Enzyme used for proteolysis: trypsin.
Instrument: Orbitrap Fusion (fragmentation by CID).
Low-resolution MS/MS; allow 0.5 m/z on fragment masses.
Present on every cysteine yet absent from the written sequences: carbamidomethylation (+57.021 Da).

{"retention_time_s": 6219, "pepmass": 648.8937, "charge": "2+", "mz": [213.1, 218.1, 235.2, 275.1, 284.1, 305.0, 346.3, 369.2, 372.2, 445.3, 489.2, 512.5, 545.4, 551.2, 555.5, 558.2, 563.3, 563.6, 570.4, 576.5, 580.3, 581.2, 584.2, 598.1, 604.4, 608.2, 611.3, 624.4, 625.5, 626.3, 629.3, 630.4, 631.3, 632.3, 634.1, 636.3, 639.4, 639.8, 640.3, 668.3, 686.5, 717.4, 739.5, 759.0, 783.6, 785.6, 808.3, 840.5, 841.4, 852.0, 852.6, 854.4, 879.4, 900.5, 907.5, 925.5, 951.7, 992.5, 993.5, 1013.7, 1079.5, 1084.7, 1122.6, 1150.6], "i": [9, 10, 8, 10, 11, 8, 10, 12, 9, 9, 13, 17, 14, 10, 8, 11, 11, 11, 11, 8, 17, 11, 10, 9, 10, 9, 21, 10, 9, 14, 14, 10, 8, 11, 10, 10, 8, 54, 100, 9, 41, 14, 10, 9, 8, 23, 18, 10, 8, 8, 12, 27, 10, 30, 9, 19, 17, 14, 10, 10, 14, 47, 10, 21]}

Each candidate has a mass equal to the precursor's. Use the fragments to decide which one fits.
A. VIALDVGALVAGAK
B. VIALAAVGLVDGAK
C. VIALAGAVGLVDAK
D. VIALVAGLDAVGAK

Answer: A, VIALDVGALVAGAK.

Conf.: 99%
Marked peaks: 218.1: y2 | 275.1: y3 | 346.3: y4 | 445.3: y5 | 558.2: y6 | 629.3: y7 | 686.5: y8 | 785.6: y9 | 900.5: y10 | 1013.7: y11 | 1084.7: y12 | 213.1: b2 | 284.1: b3 | 512.5: b5 | 611.3: b6 | 668.3: b7 | 739.5: b8 | 852.6: b9 | 951.7: b10 | 1150.6: b13 | 640.3: parent-H2O++